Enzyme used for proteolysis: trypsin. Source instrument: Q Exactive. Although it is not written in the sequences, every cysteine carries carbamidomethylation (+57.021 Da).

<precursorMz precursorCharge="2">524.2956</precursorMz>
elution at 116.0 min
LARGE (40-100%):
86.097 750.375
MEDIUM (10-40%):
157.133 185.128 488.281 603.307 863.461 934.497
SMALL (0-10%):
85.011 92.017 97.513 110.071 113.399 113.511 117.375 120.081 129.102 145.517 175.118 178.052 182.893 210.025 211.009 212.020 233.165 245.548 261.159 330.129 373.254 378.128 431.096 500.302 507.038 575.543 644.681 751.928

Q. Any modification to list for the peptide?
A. Modifications to report: none.

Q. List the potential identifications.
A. LAIFDDVVR (prob. 99%)

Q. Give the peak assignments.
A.
mz,ion
175.118,y1 +R
373.254,y3 +VV
488.281,y4 +D
603.307,y5 +D
750.375,y6 +F
863.461,y7 +I
934.497,y8 +A
185.128,b2 +LA
157.133,a2
233.165,internal IF-CO
261.159,internal IF
330.129,internal DDV
378.128,internal FDD
86.097,immonium L/I
120.081,immonium F

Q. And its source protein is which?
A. Putative 2-oxoglutarate dehydrogenase subunit (C3747_9g293, A0A2V2XGN7, Trypanosoma cruzi), residues 225 to 233; it is shared, with other genes numbering 1.

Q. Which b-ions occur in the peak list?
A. b2.

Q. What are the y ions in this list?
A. y1, y3, y4, y5, y6, y7 and y8.

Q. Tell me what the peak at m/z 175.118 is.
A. Peak m/z 175.118 -> y1: the last residue (R), charge 1+.